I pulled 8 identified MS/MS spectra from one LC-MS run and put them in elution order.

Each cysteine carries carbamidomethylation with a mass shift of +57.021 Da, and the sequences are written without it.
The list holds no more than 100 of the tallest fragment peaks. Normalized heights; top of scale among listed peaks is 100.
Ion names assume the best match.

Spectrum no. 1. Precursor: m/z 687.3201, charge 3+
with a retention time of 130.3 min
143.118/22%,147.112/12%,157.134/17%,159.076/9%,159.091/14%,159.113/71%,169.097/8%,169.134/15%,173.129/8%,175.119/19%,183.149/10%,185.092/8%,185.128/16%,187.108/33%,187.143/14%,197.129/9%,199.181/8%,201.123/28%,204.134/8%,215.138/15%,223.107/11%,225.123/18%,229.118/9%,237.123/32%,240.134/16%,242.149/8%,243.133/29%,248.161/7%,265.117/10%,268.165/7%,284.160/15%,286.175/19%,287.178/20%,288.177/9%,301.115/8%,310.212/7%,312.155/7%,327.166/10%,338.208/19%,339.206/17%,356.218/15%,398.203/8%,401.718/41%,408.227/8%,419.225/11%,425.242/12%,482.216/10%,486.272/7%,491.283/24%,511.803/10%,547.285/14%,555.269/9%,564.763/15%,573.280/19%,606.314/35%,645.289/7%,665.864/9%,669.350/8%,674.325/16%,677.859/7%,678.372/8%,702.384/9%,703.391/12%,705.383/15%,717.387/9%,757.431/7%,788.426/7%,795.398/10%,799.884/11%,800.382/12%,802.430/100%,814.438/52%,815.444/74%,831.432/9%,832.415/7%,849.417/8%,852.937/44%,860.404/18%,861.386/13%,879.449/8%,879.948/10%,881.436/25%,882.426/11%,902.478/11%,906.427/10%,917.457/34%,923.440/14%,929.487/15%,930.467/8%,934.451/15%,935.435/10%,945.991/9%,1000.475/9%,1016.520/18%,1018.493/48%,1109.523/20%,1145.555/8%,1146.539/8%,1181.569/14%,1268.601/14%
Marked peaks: 147.11 is y1, 159.11 is a2, 169.10 is b2-H2O, 187.11 is b2, 248.16 is y2, 301.12 is internal-ADN, 312.16 is internal-DPV, 327.17 is b4-H2O, 398.20 is b5-H2O, 401.72 is y8²⁺, 491.28 is y5, 606.31 is y6, 645.29 is b7, 705.38 is y7, 802.43 is y8, 917.46 is y9, 1181.57 is y11, 1268.60 is y12
Proposed peptides: {"SVSAADNFSYTDPVDGSVTK": "almost certain"}
Modified residues: none

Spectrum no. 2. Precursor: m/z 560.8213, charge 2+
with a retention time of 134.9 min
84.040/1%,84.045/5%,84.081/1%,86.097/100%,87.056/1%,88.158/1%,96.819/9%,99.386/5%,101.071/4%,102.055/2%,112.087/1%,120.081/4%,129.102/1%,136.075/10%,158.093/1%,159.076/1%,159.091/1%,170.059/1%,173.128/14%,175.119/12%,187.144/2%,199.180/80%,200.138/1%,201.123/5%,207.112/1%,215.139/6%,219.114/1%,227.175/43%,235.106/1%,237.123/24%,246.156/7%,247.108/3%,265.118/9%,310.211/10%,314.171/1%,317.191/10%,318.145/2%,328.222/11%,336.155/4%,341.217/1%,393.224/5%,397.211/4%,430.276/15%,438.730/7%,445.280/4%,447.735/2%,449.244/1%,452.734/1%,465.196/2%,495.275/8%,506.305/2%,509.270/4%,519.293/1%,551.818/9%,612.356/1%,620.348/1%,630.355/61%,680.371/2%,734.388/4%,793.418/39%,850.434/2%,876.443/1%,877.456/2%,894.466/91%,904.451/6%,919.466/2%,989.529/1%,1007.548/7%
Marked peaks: 84.05 is imm(E-H2O), 86.10 is imm(L/I), 102.06 is imm(E), 112.09 is imm(R-NH3), 136.08 is imm(Y), 158.09 is y1-NH3, 175.12 is y1, 187.14 is internal-LT-CO, 199.18 is a2, 207.11 is internal-YA-CO, 215.14 is internal-LT, 227.18 is b2, 235.11 is internal-YA, 237.12 is internal-TY-CO, 246.16 is y2, 247.11 is internal-TY-H2O, 265.12 is internal-TY, 310.21 is b3-H2O, 314.17 is internal-AEL, 317.19 is y3, 318.15 is internal-TYA-H2O, 328.22 is b3, 336.16 is internal-TYA, 397.21 is y7²⁺, 430.28 is y4, 438.73 is y8-H2O²⁺, 447.74 is y8²⁺, 465.20 is internal-TYAE, 495.28 is y9-H2O²⁺, 551.82 is prec-H2O²⁺, 630.36 is y6, 793.42 is y7, 894.47 is y8, 1007.55 is y9
Proposed peptides: {"LLTYAELAAR": "almost certain"}
Modified residues: none

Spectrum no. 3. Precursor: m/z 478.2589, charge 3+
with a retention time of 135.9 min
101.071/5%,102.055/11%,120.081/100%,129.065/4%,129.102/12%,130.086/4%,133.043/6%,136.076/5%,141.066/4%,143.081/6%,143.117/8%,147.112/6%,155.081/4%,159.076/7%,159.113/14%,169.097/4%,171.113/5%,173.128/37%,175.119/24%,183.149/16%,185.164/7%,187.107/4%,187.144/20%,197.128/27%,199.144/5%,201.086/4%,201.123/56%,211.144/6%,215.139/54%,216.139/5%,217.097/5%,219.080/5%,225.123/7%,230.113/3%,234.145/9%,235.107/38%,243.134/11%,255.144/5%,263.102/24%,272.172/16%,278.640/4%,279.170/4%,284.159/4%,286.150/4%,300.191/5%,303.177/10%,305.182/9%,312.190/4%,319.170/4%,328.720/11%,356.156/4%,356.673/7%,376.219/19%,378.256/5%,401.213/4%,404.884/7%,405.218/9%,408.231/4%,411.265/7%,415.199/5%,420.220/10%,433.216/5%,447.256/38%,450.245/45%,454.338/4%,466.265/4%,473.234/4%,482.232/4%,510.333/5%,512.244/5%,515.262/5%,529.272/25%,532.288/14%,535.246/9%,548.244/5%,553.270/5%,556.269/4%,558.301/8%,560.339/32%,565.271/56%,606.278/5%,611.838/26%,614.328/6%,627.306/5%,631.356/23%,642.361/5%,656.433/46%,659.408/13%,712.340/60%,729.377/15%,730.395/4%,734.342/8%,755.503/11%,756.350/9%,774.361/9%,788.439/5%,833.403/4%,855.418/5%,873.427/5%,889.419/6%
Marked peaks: 101.07 is imm(Q), 102.06 is imm(E), 129.10 is y1-H2O, 130.09 is y1-NH3, 147.11 is y1, 234.15 is y2, 305.18 is y3, 356.16 is b4-H2O, 376.22 is y4, 447.26 is y5, 473.23 is b5, 556.27 is b6-H2O, 560.34 is y6, 627.31 is b7-H2O, 659.41 is y7, 756.35 is b8-H2O, 774.36 is b8, 855.42 is b9-H2O, 873.43 is b9
Proposed peptides: {"SGTQVTAEVIAAASK": "highly likely"}
Modified residues: none
Looks chimeric with: SVITTVVGAADSASR, 3+, precursor 478.59. Ions: 175.12 is y1, 187.11 is b2, 300.19 is b3, 420.22 is y4, 535.25 is y5, 734.34 is y8

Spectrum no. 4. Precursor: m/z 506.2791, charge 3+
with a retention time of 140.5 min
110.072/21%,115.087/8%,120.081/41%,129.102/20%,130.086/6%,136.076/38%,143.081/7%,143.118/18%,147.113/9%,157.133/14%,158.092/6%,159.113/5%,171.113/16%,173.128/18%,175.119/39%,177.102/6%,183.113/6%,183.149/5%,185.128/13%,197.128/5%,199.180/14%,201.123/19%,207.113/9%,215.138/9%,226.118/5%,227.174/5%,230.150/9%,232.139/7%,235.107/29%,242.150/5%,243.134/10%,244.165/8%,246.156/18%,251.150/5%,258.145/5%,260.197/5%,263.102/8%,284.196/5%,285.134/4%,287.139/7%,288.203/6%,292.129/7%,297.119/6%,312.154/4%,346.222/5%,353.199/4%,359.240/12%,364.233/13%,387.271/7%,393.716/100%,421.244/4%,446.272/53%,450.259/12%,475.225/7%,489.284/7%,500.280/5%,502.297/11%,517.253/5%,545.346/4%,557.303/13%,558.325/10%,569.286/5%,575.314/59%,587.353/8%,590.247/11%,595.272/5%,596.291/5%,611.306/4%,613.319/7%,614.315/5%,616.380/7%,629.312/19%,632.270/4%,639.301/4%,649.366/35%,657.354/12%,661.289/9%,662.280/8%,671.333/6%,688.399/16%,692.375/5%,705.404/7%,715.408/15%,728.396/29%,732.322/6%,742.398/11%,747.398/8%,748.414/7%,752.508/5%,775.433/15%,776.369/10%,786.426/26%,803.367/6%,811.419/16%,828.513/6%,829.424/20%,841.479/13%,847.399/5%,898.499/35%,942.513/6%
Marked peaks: 158.09 is y1-NH3, 175.12 is y1, 246.16 is y2, 359.24 is y3, 446.27 is y4, 557.30 is y5-H2O, 575.31 is y5, 611.31 is b5-H2O, 629.31 is b5, 688.40 is y6, 742.40 is b6, 775.43 is y7, 811.42 is b7-H2O, 829.42 is b7, 942.51 is b8
Proposed peptides: {"KLEEELSLESIAR": "almost certain"}
Modified residues: none

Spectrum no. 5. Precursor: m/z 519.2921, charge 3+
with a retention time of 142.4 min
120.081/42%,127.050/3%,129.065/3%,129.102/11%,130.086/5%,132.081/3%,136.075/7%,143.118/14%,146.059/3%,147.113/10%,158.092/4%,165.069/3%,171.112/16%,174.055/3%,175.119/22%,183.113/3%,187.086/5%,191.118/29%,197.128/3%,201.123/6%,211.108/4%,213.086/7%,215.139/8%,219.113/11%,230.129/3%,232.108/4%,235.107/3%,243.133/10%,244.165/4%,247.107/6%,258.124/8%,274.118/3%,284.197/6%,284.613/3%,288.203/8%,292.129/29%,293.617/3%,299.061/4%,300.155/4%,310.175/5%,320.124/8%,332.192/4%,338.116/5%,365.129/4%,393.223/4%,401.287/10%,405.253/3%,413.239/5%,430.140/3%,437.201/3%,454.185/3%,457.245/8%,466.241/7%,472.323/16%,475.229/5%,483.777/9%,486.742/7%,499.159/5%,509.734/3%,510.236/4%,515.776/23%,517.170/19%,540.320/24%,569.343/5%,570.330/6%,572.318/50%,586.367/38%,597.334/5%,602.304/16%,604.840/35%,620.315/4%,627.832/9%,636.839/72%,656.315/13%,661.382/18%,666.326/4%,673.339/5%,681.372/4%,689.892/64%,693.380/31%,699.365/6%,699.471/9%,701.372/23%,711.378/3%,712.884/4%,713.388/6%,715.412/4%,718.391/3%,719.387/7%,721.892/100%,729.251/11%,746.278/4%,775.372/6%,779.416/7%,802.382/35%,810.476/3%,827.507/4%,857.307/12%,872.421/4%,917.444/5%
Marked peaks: 143.12 is a2, 158.09 is y1-NH3, 171.11 is b2, 175.12 is y1, 284.20 is b3, 300.16 is internal-GLE, 413.24 is b4, 466.24 is y7²⁺, 483.78 is y8-CH4SO²⁺, 515.78 is y8²⁺, 540.32 is y9-CH4SO²⁺, 572.32 is y9²⁺, 604.84 is y10-CH4SO²⁺, 627.83 is y10-H2O²⁺, 636.84 is y10²⁺, 661.38 is y11-CH4SO²⁺, 689.89 is y12-CH4SO²⁺, 693.38 is y11²⁺, 711.38 is y6-CH4SO, 712.88 is y12-H2O²⁺, 713.39 is y12-H2O²⁺ isotope, 721.89 is y12²⁺, 775.37 is y6
Proposed peptides: {"LGLELVRPNLM[Oxidation]ER": "almost certain"}
Modified residues: oxidation on M11
Looks chimeric with: CPGDSPDQLNALIR, 3+, precursor 519.26. Ions: 288.20 is y2, 401.29 is y3, 430.14 is b4, 472.32 is y4, 517.17 is b5, 586.37 is y5, 729.25 is b7, 827.51 is y7, 857.31 is b8

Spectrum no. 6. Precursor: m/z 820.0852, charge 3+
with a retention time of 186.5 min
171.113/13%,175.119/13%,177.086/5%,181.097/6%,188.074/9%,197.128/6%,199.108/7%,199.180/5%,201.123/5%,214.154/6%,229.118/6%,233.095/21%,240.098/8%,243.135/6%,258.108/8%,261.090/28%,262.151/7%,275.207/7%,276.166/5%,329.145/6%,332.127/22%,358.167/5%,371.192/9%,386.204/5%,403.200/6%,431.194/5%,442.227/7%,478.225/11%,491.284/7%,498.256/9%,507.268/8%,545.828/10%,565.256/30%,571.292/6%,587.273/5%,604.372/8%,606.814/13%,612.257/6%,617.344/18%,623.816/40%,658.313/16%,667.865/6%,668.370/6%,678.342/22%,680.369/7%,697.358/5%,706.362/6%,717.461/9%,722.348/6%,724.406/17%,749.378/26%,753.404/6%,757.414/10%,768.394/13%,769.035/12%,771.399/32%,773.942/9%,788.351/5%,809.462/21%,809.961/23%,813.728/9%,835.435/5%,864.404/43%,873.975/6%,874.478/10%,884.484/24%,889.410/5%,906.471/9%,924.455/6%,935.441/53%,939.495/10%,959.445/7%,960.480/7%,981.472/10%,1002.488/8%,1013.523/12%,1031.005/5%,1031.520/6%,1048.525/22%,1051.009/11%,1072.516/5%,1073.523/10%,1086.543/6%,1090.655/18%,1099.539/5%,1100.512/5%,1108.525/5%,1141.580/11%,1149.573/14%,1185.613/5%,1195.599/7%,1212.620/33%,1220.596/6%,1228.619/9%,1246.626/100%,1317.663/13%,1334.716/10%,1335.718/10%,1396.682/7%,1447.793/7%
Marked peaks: 171.11 is internal-PT-CO, 175.12 is y1, 181.10 is internal-PT-H2O, 199.11 is internal-PT, 201.12 is internal-LS, 240.10 is internal-EQ-H2O, 243.14 is internal-LE, 258.11 is internal-EQ, 262.15 is y2, 329.15 is internal-EQA, 371.19 is internal-LEQ, 386.20 is b7²⁺, 442.23 is internal-LEQA, 478.23 is y4, 498.26 is b9-H2O²⁺, 507.27 is b9²⁺, 565.26 is y5, 571.29 is b10²⁺, 587.27 is b5, 606.81 is b11²⁺, 623.82 is y12²⁺, 658.31 is b6, 678.34 is y6, 749.38 is y7, 771.40 is b7, 864.40 is y8, 884.48 is b8, 935.44 is y9, 1013.52 is b9, 1048.53 is y10, 1099.54 is y21-H2O²⁺, 1141.58 is b10, 1149.57 is y11, 1195.60 is b11-NH3, 1212.62 is b11, 1228.62 is y12-H2O, 1246.63 is y12, 1317.66 is y13
Proposed peptides: {"NKDTQALLEQAPTLADALSSESR": "almost certain"}
Modified residues: none

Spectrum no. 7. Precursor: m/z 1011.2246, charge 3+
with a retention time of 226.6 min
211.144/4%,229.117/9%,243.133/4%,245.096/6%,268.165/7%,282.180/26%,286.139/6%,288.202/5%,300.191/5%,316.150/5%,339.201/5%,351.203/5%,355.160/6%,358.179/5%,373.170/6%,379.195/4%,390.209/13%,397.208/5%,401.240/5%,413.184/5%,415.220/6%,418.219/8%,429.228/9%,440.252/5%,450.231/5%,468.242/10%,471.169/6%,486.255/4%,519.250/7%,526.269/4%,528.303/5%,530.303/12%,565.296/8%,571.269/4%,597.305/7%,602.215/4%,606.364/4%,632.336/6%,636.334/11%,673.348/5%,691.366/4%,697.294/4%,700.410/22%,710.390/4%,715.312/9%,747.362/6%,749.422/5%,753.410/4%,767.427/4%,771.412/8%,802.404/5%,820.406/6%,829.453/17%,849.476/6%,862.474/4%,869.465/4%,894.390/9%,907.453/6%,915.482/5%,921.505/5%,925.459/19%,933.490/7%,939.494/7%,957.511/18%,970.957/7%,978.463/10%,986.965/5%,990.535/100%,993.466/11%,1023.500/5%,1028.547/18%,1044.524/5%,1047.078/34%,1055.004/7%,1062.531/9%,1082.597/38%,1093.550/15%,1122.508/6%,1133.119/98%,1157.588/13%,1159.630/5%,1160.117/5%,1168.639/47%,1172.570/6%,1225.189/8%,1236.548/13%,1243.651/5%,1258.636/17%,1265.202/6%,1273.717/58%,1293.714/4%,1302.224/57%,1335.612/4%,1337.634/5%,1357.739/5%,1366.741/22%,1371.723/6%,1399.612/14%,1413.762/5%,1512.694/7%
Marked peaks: 211.14 is internal-PL, 229.12 is internal-VE, 243.13 is internal-LE, 268.17 is internal-GPL, 282.18 is b3-H2O, 286.14 is internal-VEG, 300.19 is b3, 316.15 is internal-SVE, 339.20 is internal-GPLA, 373.17 is internal-SVEG, 397.21 is internal-EGPL, 418.22 is y3, 468.24 is b5-H2O, 486.26 is b5, 565.30 is b6-H2O, 749.42 is b8-H2O, 767.43 is b8, 771.41 is y14²⁺, 921.51 is b10-H2O, 933.49 is y17-NH3²⁺, 990.54 is y18²⁺, 1047.08 is y19²⁺, 1082.60 is y20²⁺, 1133.12 is y21²⁺, 1159.63 is y22-H2O²⁺, 1160.12 is y22-NH3²⁺, 1168.64 is y22²⁺, 1225.19 is y23²⁺, 1265.20 is y24-NH3²⁺, 1273.72 is y24²⁺, 1293.71 is y25-NH3²⁺, 1302.22 is y25²⁺, 1357.74 is y26-H2O²⁺, 1366.74 is y26²⁺
Proposed peptides: {"LSVEGPLATALPVLEGQTLTAGLRPEGWR": "highly likely"}
Modified residues: none
Looks chimeric with: AGVDLDGSPIPAPM[Oxidation]LALYNEVM[Oxidation]DLESQR, 3+, precursor 1011.82. Ions: 390.21 is y3, 519.25 is y4, 571.27 is b6, 632.34 is y5, 747.36 is y6, 925.46 is b10, 993.47 is y8, 1093.55 is b12, 1122.51 is y9, 1236.55 is y10, 1337.63 is b14, 1399.61 is y11, 1512.69 is y12

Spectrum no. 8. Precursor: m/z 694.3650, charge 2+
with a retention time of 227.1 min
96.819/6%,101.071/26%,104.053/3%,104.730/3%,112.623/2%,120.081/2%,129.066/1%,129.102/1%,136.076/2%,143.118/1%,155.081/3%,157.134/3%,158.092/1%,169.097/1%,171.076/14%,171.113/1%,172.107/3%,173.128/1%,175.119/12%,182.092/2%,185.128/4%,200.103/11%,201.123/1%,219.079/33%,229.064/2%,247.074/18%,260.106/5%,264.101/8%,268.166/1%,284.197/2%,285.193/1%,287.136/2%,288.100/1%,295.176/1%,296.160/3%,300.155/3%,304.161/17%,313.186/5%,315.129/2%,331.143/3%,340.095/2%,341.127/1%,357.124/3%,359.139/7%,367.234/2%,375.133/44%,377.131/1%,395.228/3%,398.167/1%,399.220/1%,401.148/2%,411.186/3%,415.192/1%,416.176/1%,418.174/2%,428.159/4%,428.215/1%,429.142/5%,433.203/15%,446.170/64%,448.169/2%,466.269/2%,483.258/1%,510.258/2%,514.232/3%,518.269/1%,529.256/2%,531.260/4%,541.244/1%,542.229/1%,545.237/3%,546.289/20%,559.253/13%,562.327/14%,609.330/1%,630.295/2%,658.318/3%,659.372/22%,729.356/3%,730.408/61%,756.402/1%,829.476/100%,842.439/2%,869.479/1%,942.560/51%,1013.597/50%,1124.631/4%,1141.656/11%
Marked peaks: 101.07 is imm(Q), 104.05 is imm(M), 143.12 is internal-VA-CO, 157.13 is internal-AI-CO, 158.09 is y1-NH3, 171.11 is internal-VA, 172.11 is internal-QA-CO, 175.12 is y1, 185.13 is internal-AI, 200.10 is internal-QA, 219.08 is a2, 229.06 is b2-H2O, 247.07 is b2, 260.11 is internal-MQ, 284.20 is internal-AIV, 287.14 is y2-NH3, 304.16 is y2, 313.19 is internal-QAI, 331.14 is internal-MQA, 357.12 is b3-H2O, 375.13 is b3, 415.19 is y3-H2O, 416.18 is y3-NH3, 418.17 is a4, 428.16 is b4-H2O, 429.14 is b4-NH3, 433.20 is y3, 446.17 is b4, 529.26 is y4-NH3, 531.26 is a5, 541.24 is b5-H2O, 542.23 is b5-NH3, 546.29 is y4, 559.25 is b5, 562.33 is y10-H2O²⁺, 658.32 is b6, 659.37 is y5, 729.36 is b7, 730.41 is y6, 829.48 is y7, 842.44 is b8, 942.56 is y8, 1013.60 is y9, 1124.63 is y10-NH3, 1141.66 is y10
Proposed peptides: {"DMQAIVALLEER": "almost certain"}
Modified residues: none

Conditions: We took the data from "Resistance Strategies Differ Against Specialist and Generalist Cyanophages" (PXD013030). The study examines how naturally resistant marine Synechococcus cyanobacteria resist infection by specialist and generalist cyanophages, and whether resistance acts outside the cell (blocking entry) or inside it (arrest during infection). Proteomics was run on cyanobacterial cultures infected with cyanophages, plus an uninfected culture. Sample details: organism: Synechococcus; treatment: cyanophage infection. Digestion enzyme: trypsin. MS2 spectra: HCD, acquired on Q Exactive.